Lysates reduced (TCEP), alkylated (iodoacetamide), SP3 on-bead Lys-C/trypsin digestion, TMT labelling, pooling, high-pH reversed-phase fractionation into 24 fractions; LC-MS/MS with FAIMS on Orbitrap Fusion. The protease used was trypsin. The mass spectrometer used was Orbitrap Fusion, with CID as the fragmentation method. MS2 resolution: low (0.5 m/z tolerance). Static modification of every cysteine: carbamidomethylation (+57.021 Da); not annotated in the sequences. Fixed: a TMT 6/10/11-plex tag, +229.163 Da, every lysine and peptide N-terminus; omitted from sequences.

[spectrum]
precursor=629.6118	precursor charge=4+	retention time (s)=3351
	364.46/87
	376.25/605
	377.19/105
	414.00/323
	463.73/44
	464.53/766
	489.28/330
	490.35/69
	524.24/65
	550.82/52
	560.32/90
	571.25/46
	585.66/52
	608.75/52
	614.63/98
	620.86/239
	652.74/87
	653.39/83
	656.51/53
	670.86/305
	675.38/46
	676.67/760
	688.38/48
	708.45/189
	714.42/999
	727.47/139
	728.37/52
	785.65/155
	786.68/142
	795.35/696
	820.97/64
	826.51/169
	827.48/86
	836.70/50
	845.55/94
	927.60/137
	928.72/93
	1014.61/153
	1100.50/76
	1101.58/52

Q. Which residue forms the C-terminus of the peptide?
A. Lysine, written K.

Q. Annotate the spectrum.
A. 364.46 b5²⁺, 376.25 y1, 377.19 y1 isotope, 414.00 b6²⁺, 489.28 y2, 490.35 y2 isotope, 560.32 y3, 656.51 b4, 670.86 b11²⁺, 675.38 y4, 727.47 b5, 795.35 y13²⁺, 826.51 b6, 827.48 b6 isotope, 845.55 y14²⁺, 927.60 b7, 928.72 b7 isotope

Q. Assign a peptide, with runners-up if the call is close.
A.
  SLILAVTPANMDLANSDALK | 99%